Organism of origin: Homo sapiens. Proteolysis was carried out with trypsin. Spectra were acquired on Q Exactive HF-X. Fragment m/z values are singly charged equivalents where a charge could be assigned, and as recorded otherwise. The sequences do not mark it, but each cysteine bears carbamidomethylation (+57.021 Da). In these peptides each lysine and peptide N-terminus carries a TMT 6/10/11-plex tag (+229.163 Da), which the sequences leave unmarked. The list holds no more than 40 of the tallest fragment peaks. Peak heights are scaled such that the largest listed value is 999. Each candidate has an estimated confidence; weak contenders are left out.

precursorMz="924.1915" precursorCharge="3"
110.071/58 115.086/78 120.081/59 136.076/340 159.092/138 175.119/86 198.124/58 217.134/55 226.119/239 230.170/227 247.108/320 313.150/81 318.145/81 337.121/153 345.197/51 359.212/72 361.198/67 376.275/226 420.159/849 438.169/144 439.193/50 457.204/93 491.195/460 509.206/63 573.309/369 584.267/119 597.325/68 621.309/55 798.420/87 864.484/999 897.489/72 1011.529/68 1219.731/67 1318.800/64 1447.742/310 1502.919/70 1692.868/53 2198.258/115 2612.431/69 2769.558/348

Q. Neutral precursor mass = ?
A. The neutral mass is 2769.553 Da, from (m/z − 1.00728) × 3.

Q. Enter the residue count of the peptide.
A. Length: 18 residues.

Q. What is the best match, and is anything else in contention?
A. EVDPQVNWAALVEEKLDK
Confidence: 99%
Could also be: n/a

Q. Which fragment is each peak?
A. [(573.309, "b3"), (230.170, "intact tag"), (376.275, "y1"), (159.092, "immonium W"), (2198.258, "y15"), (798.420, "b5"), (897.489, "b6"), (359.212, "b1"), (1502.919, "y9"), (1011.529, "b7"), (1219.731, "y6"), (1318.800, "y7")]

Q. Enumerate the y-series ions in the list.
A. y1, y6, y7, y9 and y15.

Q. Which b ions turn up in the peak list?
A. b1, b3, b5, b6 and b7.

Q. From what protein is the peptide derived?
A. Periplakin (PPL, O60437), residues 131 to 148.